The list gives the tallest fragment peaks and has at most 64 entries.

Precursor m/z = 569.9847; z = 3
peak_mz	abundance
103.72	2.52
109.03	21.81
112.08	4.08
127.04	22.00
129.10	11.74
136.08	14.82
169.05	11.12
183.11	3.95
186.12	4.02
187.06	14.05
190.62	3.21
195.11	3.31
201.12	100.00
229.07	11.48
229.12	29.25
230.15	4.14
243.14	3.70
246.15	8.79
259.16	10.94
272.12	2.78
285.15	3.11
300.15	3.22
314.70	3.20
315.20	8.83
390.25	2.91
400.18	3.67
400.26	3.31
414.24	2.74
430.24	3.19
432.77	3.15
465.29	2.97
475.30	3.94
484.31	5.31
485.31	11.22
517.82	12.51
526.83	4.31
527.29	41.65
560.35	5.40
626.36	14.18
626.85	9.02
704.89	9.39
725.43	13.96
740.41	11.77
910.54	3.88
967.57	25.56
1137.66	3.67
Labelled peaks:
186.12 int GK
201.12 a2
229.12 b2
243.14 int GGK
272.12 int GVD
285.15 int GIGG
300.15 b3
430.24 y4
527.29 y5
626.36 y6
626.85 y13(2+)
704.89 y15(2+)
725.43 y7
740.41 y16(2+)
910.54 y9
967.57 y10
1137.66 y12
Candidate peptides:
- DLAGVDGIGGKVVPGPTR	almost certain
Mods: none; Explained intensity: 56%; Bond coverage: 10 of 17; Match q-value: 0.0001

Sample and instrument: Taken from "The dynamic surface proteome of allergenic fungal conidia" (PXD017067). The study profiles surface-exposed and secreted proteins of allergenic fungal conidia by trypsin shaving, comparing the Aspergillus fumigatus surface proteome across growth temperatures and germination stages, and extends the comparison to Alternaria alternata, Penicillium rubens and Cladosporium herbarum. The protease used was trypsin. Spectra were acquired on Q Exactive.